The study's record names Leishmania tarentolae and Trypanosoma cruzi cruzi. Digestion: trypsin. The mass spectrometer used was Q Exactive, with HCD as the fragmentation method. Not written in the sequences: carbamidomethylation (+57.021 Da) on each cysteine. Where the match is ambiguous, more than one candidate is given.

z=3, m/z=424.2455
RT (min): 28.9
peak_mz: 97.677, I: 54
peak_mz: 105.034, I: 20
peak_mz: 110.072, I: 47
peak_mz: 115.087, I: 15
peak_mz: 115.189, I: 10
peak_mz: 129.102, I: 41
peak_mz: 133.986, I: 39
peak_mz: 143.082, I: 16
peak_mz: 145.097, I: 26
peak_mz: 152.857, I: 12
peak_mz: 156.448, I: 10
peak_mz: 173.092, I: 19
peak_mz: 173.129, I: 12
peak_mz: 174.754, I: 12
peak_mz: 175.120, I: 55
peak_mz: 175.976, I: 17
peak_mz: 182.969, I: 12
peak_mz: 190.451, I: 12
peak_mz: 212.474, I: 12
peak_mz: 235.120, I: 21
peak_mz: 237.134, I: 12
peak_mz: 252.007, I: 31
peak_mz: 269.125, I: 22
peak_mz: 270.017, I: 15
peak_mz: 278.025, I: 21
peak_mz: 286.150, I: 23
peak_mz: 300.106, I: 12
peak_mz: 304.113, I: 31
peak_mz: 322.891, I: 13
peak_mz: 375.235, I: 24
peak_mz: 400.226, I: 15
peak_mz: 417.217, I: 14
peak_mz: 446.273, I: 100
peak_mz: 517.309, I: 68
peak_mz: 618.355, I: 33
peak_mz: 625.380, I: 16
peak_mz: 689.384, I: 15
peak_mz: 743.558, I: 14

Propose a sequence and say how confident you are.
ERPKAATAASLR
Estimated confidence: firm
Not ruled out: none

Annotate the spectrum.
175.120 [y(1)]; 375.235 [y(3)]; 446.273 [y(4)]; 517.309 [y(5)]; 618.355 [y(6)]; 286.150 [b(2)]; 269.125 [b(2)-NH3]

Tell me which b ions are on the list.
b2.

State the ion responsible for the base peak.
m/z 446.273 represents y(4), namely the last 4 residues (ASLR), charge 1+.